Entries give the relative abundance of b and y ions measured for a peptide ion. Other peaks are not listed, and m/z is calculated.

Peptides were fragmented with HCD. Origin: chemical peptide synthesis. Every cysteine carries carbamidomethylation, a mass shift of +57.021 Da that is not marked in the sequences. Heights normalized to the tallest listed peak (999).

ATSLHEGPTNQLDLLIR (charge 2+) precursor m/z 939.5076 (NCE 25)
• 175.12 — 248 y1
• 260.12 — 49 b3
• 288.20 — 88 y2
• 373.21 — 20 b4
• 401.29 — 94 y3
• 510.27 — 519 b5
• 514.37 — 475 y4
• 629.40 — 106 y5
• 639.31 — 872 b6
• 682.83 — 14 b13 2+
• 684.88 — 15 y12 2+
• 696.33 — 333 b7
• 739.37 — 306 b14 2+
• 742.48 — 54 y6
• 753.41 — 844 y13 2+
• 793.38 — 8 b8
• 795.91 — 17 b15 2+
• 809.95 — 141 y14 2+
• 853.47 — 212 y15 2+
• 870.54 — 67 y7
• 894.43 — 33 b9
• 903.99 — 56 y16 2+
• 984.58 — 57 y8
• 1008.47 — 44 b10
• 1085.63 — 24 y9
• 1136.53 — 40 b11
• 1182.68 — 316 y10
• 1239.71 — 999 y11
• 1249.62 — 53 b12
• 1364.64 — 198 b13
• 1368.75 — 539 y12
• 1477.73 — 39 b14
• 1505.81 — 142 y13
• 1590.81 — 49 b15
• 1703.90 — 95 b16
• 1705.92 — 30 y15

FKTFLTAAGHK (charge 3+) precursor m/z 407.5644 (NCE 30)
• 147.11 — 188 y1
• 206.62 — 56 y4 2+
• 242.14 — 128 y5 2+
• 276.17 — 164 b2
• 284.17 — 203 y2
• 292.66 — 115 y6 2+
• 341.19 — 358 y3
• 369.71 — 87 b6 2+
• 377.22 — 105 b3
• 412.23 — 854 y4
• 422.74 — 30 y8 2+
• 473.26 — 64 y9 2+
• 483.27 — 999 y5
• 524.29 — 231 b4
• 537.31 — 65 y10 2+
• 584.32 — 723 y6
• 637.37 — 155 b5
• 697.40 — 183 y7
• 738.42 — 62 b6
• 809.46 — 28 b7
• 844.47 — 50 y8
• 945.52 — 40 y9

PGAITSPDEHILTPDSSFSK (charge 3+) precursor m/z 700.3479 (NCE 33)
• 147.11 — 102 y1
• 155.08 — 475 b2
• 226.12 — 999 b3
• 234.14 — 212 y2
• 339.20 — 227 b4
• 381.21 — 120 y3
• 384.18 — 27 y7 2+
• 434.71 — 15 y8 2+
• 440.25 — 52 b5
• 468.25 — 70 y4
• 503.24 — 395 b10 2+
• 527.28 — 56 b6
• 555.28 — 225 y5
• 559.78 — 94 b11 2+
• 616.32 — 84 y11 2+
• 666.84 — 22 b13 2+
• 670.30 — 30 y6
• 680.84 — 48 y12 2+
• 738.35 — 14 y13 2+
• 739.36 — 63 b8
• 767.36 — 482 y7
• 786.88 — 190 y14 2+
• 830.40 — 104 y15 2+
• 868.40 — 378 y8
• 880.92 — 172 y16 2+
• 937.46 — 60 y17 2+
• 972.98 — 41 y18 2+
• 981.49 — 365 y9
• 1001.49 — 86 y19 2+
• 1005.46 — 68 b10
• 1094.57 — 124 y10
• 1118.55 — 10 b11
• 1231.63 — 55 y11
• 1332.68 — 8 b13
• 1360.67 — 11 y12
• 1572.75 — 36 y14
• 1659.79 — 15 y15

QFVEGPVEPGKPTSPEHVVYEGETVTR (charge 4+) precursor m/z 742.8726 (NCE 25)
• 175.12 — 73 y1
• 276.13 — 241 b2
• 375.20 — 62 b3
• 476.28 — 43 y4
• 600.96 — 217 y16 3+
• 606.30 — 47 b17 3+
• 633.33 — 285 b12 2+
• 639.32 — 106 b18 3+
• 645.33 — 97 y11 2+
• 662.35 — 189 y6
• 695.02 — 413 y19 3+
• 727.37 — 99 b14 2+
• 738.03 — 154 y20 3+
• 757.39 — 99 b7
• 758.38 — 57 y13 2+
• 791.39 — 127 y7
• 803.41 — 357 y22 3+
• 822.42 — 999 y23 3+
• 852.42 — 64 y15 2+
• 865.42 — 644 b24 3+
• 865.43 — 644 y24 3+
• 886.43 — 102 b8
• 898.44 — 436 b25 3+
• 898.45 — 436 y25 3+
• 900.94 — 330 y16 2+
• 954.45 — 280 y8
• 1042.03 — 213 y19 2+
• 1053.52 — 255 y9
• 1152.59 — 69 y10

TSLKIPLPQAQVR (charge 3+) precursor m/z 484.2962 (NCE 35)
• 175.12 — 208 y1
• 189.09 — 89 b2
• 274.19 — 25 y2
• 320.71 — 206 b6 2+
• 349.70 — 574 y6 2+
• 402.25 — 97 y3
• 430.27 — 133 b4
• 473.28 — 535 y4
• 543.35 — 380 b5
• 601.34 — 390 y5
• 640.40 — 236 b6
• 698.39 — 999 y6
• 753.49 — 165 b7
• 908.53 — 129 y8